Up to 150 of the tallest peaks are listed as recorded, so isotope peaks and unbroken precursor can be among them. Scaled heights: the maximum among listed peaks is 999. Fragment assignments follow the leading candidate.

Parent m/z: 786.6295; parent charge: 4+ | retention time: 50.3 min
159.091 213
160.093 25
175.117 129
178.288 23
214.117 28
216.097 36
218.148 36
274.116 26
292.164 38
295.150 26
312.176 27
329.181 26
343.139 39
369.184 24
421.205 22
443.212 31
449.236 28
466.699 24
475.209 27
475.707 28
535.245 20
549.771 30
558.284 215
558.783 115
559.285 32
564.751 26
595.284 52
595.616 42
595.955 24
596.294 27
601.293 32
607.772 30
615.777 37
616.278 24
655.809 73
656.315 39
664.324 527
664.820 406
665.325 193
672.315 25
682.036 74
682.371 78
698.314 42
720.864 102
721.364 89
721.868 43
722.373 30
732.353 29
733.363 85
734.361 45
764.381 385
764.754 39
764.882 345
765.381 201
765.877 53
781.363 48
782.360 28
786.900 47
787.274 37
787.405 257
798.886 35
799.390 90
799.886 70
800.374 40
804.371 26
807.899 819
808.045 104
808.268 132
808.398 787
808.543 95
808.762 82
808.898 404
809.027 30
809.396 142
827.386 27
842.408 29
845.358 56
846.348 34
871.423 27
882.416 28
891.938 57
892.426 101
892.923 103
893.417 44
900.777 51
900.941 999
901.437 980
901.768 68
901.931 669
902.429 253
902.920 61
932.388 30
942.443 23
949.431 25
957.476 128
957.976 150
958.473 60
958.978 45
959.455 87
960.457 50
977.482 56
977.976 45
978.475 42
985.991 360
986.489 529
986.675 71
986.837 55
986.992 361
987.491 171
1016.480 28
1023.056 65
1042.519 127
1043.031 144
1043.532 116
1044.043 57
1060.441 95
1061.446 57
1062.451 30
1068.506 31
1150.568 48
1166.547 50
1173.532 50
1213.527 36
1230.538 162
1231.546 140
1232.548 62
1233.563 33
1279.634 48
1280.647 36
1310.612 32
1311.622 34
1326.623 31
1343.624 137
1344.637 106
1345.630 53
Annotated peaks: 159.09 [W immonium], 160.09 [W immonium 13C], 175.12 [y1], 216.10 [SQ internal], 274.12 [WS internal], 292.16 [b2], 295.15 [y2-NH3], 312.18 [y2], 329.18 [SQL internal], 421.21 [b3], 443.21 [y10(3+)], 449.24 [y3], 466.70 [b7(2+)], 535.25 [b4], 549.77 [y8-NH3(2+)], 558.28 [y8(2+)], 558.78 [y8(2+) 13C], 559.29 [y8(2+) 13C2], 595.28 [PDRPE internal], 615.78 [b10(2+)], 616.28 [b10(2+) 13C], 655.81 [y10-NH3(2+)], 656.32 [y10-NH3(2+) 13C], 664.32 [y10(2+)], 664.82 [y10(2+) 13C], 665.33 [y10(2+) 13C2], 672.32 [b11(2+)], 698.31 [b5], 720.86 [y11(2+)], 721.36 [y11(2+) 13C], 721.87 [y11(2+) 13C2], 722.37 [y11(2+) 13C3], 733.36 [y5], 734.36 [y5 13C], 764.38 [y12(2+)], 764.88 [y12(2+) 13C], 765.38 [y12(2+) 13C2], 765.88 [y12(2+) 13C3], 798.89 [y13-H2O(2+)], 799.39 [y13-NH3(2+)], 799.89 [y13-NH3(2+) 13C], 800.37 [b13-NH3(2+)], 804.37 [b20(3+)], 807.90 [y13(2+)], 808.40 [y13(2+) 13C], 808.90 [y13(2+) 13C2], 809.40 [y13(2+) 13C3], 845.36 [b6], 891.94 [y14-H2O(2+)], 892.43 [y14-NH3(2+)], 892.92 [y14-NH3(2+) 13C], 893.42 [y14-NH3(2+) 13C2], 900.94 [y14(2+)], 901.44 [y14(2+) 13C], 932.39 [b7], 942.44 [y7-NH3], 957.48 [b16(2+)], 957.98 [b16(2+) 13C], 958.47 [b16(2+) 13C2], 958.98 [b16(2+) 13C3], 959.46 [y7], 960.46 [y7 13C], 977.48 [y16-NH3(2+)], 977.98 [y16-NH3(2+) 13C], 978.48 [y16-NH3(2+) 13C2], 985.99 [y16(2+)], 986.49 [y16(2+) 13C], 986.99 [y16(2+) 13C2], 987.49 [y16(2+) 13C3], 1042.52 [y17(2+)], 1060.44 [b8], 1061.45 [b8 13C], 1062.45 [b8 13C2], 1166.55 [b10-CH4SO], 1173.53 [b9], 1213.53 [b10-NH3], 1230.54 [b10], 1231.55 [b10 13C], 1232.55 [b10 13C2], 1279.63 [b11-CH4SO], 1280.65 [b11-CH4SO 13C], 1310.61 [y10-NH3], 1311.62 [y10-NH3 13C], 1326.62 [b11-NH3], 1343.62 [b11], 1344.64 [b11 13C], 1345.63 [b11 13C2]
Potential peptides: {"YKENYM[+15.9949]SQLGIWSSIPDRPEHFHHR": "99%"}
Elemental formula: C141H203N41O40S | Monoisotopic mass: 3142.4832 Da | Error: +1.8 ppm | Intensity explained: 78% | Cleavages seen: 21 of 24 | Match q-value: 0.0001 | Protein match: Nebulin (Neb, A0A571BF58) | Organism: Mus musculus | Neutral mass: 3142.489 Da

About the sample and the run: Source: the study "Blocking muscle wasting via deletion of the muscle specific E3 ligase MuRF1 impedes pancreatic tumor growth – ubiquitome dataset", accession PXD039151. The biological source of the sample is Mus musculus. Conditions of this sample: material: tibialis anterior muscle (pooled); extract: diGly (K-ε-GG) ubiquitin remnant peptide enrichment. Protein digestion was performed with trypsin. Instrument used: Orbitrap Fusion Lumos. Fragmentation used: HCD.